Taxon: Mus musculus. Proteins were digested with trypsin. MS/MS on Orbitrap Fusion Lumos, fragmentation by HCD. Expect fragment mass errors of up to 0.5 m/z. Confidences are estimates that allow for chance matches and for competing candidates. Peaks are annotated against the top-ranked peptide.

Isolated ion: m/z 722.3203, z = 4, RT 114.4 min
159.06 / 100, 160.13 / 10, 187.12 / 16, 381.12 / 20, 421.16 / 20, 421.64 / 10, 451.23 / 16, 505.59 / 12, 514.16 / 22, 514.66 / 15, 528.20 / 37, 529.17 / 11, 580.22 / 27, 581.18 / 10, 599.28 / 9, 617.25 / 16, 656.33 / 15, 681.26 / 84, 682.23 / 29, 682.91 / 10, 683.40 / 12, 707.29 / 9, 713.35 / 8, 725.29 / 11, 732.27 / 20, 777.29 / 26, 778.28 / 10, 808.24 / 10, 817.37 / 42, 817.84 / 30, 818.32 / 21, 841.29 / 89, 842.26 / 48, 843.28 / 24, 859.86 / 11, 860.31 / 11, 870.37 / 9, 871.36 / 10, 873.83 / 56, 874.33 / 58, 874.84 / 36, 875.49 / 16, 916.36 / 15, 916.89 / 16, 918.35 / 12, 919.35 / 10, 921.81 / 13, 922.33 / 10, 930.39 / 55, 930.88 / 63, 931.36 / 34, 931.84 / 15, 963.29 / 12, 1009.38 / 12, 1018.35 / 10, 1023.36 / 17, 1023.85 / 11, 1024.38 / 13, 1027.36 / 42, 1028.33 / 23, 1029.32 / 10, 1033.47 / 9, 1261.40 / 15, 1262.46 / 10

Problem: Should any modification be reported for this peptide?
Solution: The answer is yes: oxidation on M8, carbamidomethylation on C17 and oxidation on M20.

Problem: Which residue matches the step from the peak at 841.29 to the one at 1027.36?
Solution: The gap is 186.07, which matches tryptophan (W), residue mass 186.08.

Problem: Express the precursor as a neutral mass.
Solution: 2885.252 Da. Working: subtract the proton mass 1.00728 from the m/z, then multiply by 4.

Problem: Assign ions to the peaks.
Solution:
Imm-W: 159.06
b3: 381.12
y6^2+: 421.16
y3: 451.23
y7^2+: 514.16
b4: 528.20
b4 13C: 529.17
y4: 580.22
y4 13C: 581.18
y5: 681.26
y5 13C: 682.23
b16^3+: 682.91
b6-NH3: 707.29
b13^2+: 817.37
y6: 841.29
y6 13C: 842.26
b7: 871.36
b14^2+: 874.33
b15^2+: 930.88
y7-H2O: 1009.38
b8: 1018.35
b16^2+: 1023.36
y7: 1027.36
y7 13C: 1028.33
b10: 1261.40
b10 13C: 1262.46

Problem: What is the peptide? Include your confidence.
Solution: DQHFPVFM[Oxidation]NEKEDILWC[Carbamidomethyl]TEM[Oxidation]ER
How sure: confident

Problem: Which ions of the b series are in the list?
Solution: b3, b4, b7, b8, b10, b13, b14, b15 and b16.